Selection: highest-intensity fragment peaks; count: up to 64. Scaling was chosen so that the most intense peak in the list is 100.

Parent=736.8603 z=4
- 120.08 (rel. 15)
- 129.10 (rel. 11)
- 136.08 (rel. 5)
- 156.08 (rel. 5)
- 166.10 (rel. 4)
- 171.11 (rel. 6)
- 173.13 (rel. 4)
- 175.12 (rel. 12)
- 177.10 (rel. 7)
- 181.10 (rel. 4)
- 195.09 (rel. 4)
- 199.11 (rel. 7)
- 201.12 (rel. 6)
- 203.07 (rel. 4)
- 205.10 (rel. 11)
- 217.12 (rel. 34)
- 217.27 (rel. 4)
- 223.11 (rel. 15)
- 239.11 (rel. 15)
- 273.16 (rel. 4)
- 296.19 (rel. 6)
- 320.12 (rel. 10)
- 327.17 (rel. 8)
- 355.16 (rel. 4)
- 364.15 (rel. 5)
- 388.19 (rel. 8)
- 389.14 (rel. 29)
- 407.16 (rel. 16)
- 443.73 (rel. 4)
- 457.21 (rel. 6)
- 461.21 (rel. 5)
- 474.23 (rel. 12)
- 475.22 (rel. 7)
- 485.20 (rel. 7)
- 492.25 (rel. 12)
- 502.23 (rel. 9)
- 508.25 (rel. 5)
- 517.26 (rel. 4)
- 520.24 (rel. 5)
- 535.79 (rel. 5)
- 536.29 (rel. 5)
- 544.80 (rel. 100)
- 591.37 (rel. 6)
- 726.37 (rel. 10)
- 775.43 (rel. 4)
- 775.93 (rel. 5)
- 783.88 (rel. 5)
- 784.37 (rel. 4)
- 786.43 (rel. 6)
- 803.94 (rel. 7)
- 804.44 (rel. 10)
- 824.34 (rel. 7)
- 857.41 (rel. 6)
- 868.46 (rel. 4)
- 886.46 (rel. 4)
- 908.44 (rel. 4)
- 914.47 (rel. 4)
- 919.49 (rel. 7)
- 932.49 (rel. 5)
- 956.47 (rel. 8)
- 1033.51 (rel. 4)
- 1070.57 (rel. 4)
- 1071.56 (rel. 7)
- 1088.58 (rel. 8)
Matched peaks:
mz,ion
175.12,y1
591.37,y4
296.19,y4²⁺
1088.58,y9
544.80,y9²⁺
726.37,y12²⁺
783.88,y13²⁺
857.41,y14²⁺
956.47,y16²⁺
239.11,b2
1033.51,b9
517.26,b9²⁺
786.43,y6-NH3
1070.57,y9-H2O
1071.56,y9-NH3
535.79,y9-H2O²⁺
536.29,y9-NH3²⁺
886.46,b8-H2O
443.73,b8-H2O²⁺
508.25,b9-H2O²⁺
171.11,internal-PT-CO
181.10,internal-PT-H2O
199.11,internal-PT
364.15,internal-TFD
461.21,internal-PTFD
120.08,immonium F
Best hit: HTLKDHTAEPTFDTFDPSTPDRLFR
Match probability: 0.90
Elemental formula: C131H194N36O42
Calculated monoisotopic mass: 2943.4151 Da
Precursor mass error: -1.0 ppm
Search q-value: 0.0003
Order taken from the database: H1-T2, L3-E9, P10-T11, T14-D16, P17-D21, R22-F24

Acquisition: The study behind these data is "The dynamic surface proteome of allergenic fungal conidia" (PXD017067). Sample details: organism: Alternaria alternata; material: resting conidia. Peptides were generated by digestion with trypsin. The measurements were made on Q Exactive.